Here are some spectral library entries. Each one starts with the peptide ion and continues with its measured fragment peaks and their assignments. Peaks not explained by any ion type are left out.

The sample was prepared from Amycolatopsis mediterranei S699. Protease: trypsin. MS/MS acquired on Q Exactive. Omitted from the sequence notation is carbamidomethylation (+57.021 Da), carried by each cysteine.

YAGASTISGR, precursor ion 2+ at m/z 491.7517
86.097 4 immonium L/I
101.071 3 int. AG-28
129.066 4 int. AG
136.076 100 immonium Y
158.092 1 y1-17
175.119 7 y1
200.103 2 int. AGA
207.113 76 a2
232.140 2 y2
235.107 31 b2
292.129 25 b3
302.145 1 y3-17
319.172 9 y3
335.171 5 a4
363.165 2 b4
432.256 10 y4
533.304 12 y5
602.325 4 y6-18
620.335 39 y6
691.373 11 y7
748.393 92 y8
819.430 28 y9
Match confidence: very strong

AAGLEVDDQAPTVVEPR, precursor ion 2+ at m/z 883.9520
200.102 28 b3
272.173 59 y2
401.213 25 y3
414.234 8 a5
442.229 12 b5
500.281 11 y4
797.451 100 y7
868.494 41 y8
996.539 27 y9
1111.576 25 y10
1226.613 52 y11
1325.667 56 y12
1454.705 27 y13
Match confidence: very strong